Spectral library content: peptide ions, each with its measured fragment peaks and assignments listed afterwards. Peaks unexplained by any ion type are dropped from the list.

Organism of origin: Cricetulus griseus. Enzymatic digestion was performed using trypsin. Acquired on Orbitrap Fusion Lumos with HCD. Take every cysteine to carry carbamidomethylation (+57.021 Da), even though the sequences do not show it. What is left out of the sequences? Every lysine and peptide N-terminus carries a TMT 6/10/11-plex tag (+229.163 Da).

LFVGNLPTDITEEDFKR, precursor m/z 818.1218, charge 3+
120.081 21 imm(F)
175.119 13 y1
230.170 100 whole tag
271.140 3 internal VGN
296.124 3 internal PTD-H2O
314.135 8 internal PTD
315.260 18 a1
340.227 13 y3++
343.255 29 b1
397.740 4 y4++
462.261 4 y5++
462.328 5 a2
490.324 23 b2
561.398 3 a3
589.392 11 b3
633.849 14 y8++
646.413 13 b4
662.420 3 y3-NH3
679.446 14 y3
732.461 9 a5
760.456 38 b5
790.412 14 y11++
845.545 9 a6
873.541 18 b6
906.489 4 y5-NH3
932.488 4 y14++
1035.533 4 y6-NH3
1052.557 3 y6
1136.585 3 y7-NH3
1153.607 10 y7
1186.669 8 b9
1266.692 8 y8
1381.715 5 y9
1482.764 5 y10
1561.815 3 y11-H2O
1562.799 4 y11-NH3
1579.819 24 y11
Certainty: near certain, 99%

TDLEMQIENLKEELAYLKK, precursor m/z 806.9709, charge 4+
136.076 9 imm(Y)
230.171 100 whole tag
331.219 7 b1
376.277 46 y1
446.245 31 b2
505.345 12 y4++
559.330 11 b3
597.406 12 y6++
679.430 9 y11+++
688.372 44 b4
726.448 9 y8++
733.535 15 y2
802.471 6 p-H2O++++
802.718 16 p-NH3++++
802.967 16 p-NH3++++ isotope
819.413 22 b5
846.504 6 y15+++
846.619 14 y3
887.497 6 b11++
905.077 10 y9++
927.215 6 y17+++
947.471 36 b6
952.017 6 b12++
961.620 6 y10++
1009.682 14 y4
1016.539 13 b13++
1018.642 8 y11++
1060.557 11 b7
1080.718 13 y5
1083.162 13 y12++
1108.600 9 b15++
1139.705 9 y13++
1189.598 13 b8
1193.804 7 y6
1269.253 8 y15++
1303.641 9 b9
1416.726 7 b10
1451.888 8 y8
Certainty: near certain, 99%

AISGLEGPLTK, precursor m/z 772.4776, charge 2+
230.170 100 whole tag
273.213 10 a1
301.208 24 b1
376.277 32 y1
386.298 5 a2
414.292 12 b2
473.329 12 a3
477.324 9 y2
501.324 6 b3
558.346 11 b4
643.434 6 a5
671.430 10 b5
687.461 10 y4
744.482 18 y5
800.472 13 b6
857.494 8 b7
873.525 7 y6
1043.631 4 y8
1067.632 4 b9
1130.663 11 y9
1243.748 4 y10
Certainty: near certain, 99%

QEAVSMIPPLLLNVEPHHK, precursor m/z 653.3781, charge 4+
183.150 14 internal IP-CO
211.144 19 internal IP
230.171 51 whole tag
235.119 10 internal PH
257.171 11 y2++
308.198 15 internal IPP
324.229 16 internal PLL
325.701 9 y3++
358.230 8 b1
374.228 16 y4++
376.277 52 y1
421.282 18 internal IPPL
487.273 21 b2
513.336 54 y2
534.366 8 internal PPLLL
541.659 14 y12+++
545.305 8 y7++
558.310 38 b3
601.847 15 y8++
648.409 10 internal PPLLLN
650.394 13 y3
657.378 42 b4
714.931 11 y10++
726.400 56 b5-H2O
744.410 100 b5
747.448 58 y4
763.457 19 y11++
811.984 34 y12++
847.456 15 a6
857.440 34 b6-H2O
875.451 59 b6
975.559 9 y6
988.536 19 b7
1089.601 16 y7
1202.685 11 y8
Certainty: near certain, 99%

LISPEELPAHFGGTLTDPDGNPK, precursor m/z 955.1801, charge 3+
120.081 9 imm(F)
141.102 5 internal PA-CO
169.097 5 internal PA
227.103 5 internal PE
230.170 100 whole tag
257.140 8 internal HF-CO
285.135 9 internal HF
306.156 9 internal PAH
315.260 16 a1
343.255 35 b1
356.146 7 internal PEE
376.276 32 y1
384.152 5 internal PDGN
428.343 5 a2
456.338 31 b2
473.329 96 y2
515.376 4 a3
525.360 4 b3-H2O
543.371 43 b3
587.372 5 y3
644.393 42 y4
658.874 9 b10++
741.472 5 a5
760.921 5 b12++
769.466 29 b5
789.430 4 b13++
830.950 4 b14-H2O++
839.447 4 y6-NH3
856.474 73 y6
870.514 14 a6
898.509 95 b6
971.500 9 y7
983.597 12 a7
1011.593 68 b7
1072.547 8 y8
1108.647 11 b8
1151.688 11 a9
1179.683 46 b9
1400.722 7 y12
1547.790 5 y13
Certainty: near certain, 99%